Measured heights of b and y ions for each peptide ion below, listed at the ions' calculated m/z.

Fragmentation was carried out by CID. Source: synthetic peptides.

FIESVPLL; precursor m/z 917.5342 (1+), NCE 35
261.160	4	b2
342.239	30	y3
390.202	12	b3
441.307	4	y4
477.234	7	b4
576.303	100	b5
657.382	4	y6
673.356	5	b6
786.440	12	b7

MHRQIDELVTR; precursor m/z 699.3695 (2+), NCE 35
269.107	6	b2
276.167	2	y2
333.679	2	b5^2+
366.698	1	y6^2+
375.235	3	y3
391.192	2	b6^2+
423.240	1	y7^2+
425.208	6	b3
455.714	3	b7^2+
488.319	22	y4
512.256	10	b8^2+
553.266	5	b4
561.790	4	b9^2+
565.320	12	y9^2+
612.314	7	b10^2+
617.362	86	y5
633.849	4	y10^2+
666.350	26	b5
732.389	3	y6
781.377	100	b6
845.473	5	y7
910.420	18	b7
973.531	12	y8
1023.504	5	b8
1122.572	4	b9
1223.620	6	b10

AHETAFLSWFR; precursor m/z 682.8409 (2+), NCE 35
209.103	24	b2
322.187	7	y2
338.146	24	b3
439.194	9	b4
508.267	16	y3
510.231	20	b5
578.793	2	y9^2+
595.299	40	y4
647.322	40	y10^2+
657.299	20	b6
708.383	27	y5
770.383	27	b7
855.451	56	y6
857.415	11	b8
926.488	30	y7
1027.536	66	y8
1043.495	4	b9
1156.579	100	y9
1190.563	5	b10

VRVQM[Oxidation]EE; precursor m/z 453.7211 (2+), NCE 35
148.060	28	y1
242.156	2	b4^2+
256.177	55	b2
277.103	30	y2
315.673	9	b5^2+
355.245	17	b3
380.195	70	b6^2+
404.187	8	y6^2+
424.138	57	y3
483.304	79	b4
552.197	8	y4
630.339	77	b5
651.265	51	y5
759.382	100	b6
807.367	2	y6

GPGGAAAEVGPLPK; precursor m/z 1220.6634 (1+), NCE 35
411.199	3	b6
454.302	9	y4
482.236	3	b7
511.324	48	y5
610.392	52	y6
611.278	10	b8
710.347	18	b9
739.435	23	y7
767.368	9	b10
810.472	18	y8
864.421	2	b11
881.509	17	y9
952.546	5	y10
977.505	48	b12
1009.568	27	y11
1066.589	100	y12
1074.558	5	b13
1163.642	5	y13

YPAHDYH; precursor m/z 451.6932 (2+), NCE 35
156.077	17	y1
261.123	14	b2
286.117	3	y4^2+
319.140	81	y2
321.635	25	y5^2+
332.160	7	b3
370.162	100	y6^2+
374.158	7	b6^2+
434.167	20	y3
469.219	5	b4
571.226	22	y4
584.246	85	b5
642.263	39	y5
739.316	12	y6
747.310	13	b6

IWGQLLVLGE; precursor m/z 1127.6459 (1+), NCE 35
485.251	3	b4
530.318	3	y5
598.335	11	b5
643.403	3	y6
711.419	19	b6
771.461	2	y7
810.487	87	b7
828.483	7	y8
923.571	100	b8
980.593	35	b9
1014.562	2	y9

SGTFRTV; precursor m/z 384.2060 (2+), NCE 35
246.108	2	b3
312.179	4	y5^2+
375.235	100	y3
522.303	6	y4
623.351	3	y5
650.326	1	b6

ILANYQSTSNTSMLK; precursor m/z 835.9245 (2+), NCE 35
260.197	4	y2
298.213	4	b3
391.237	8	y3
412.255	6	b4
478.269	12	y4
548.769	2	y10^2+
575.319	19	b5
579.317	10	y5
630.300	8	y11^2+
687.322	12	y12^2+
693.360	15	y6
703.377	18	b6
722.840	38	y13^2+
779.383	8	y14^2+
780.392	38	y7
790.409	4	b7
881.440	30	y8
891.457	6	b8
968.472	100	y9
978.489	3	b9
1092.532	5	b10
1096.530	75	y10
1193.580	7	b11
1259.594	31	y11
1280.612	4	b12
1373.637	22	y12
1411.652	6	b13
1444.674	23	y13
1524.736	12	b14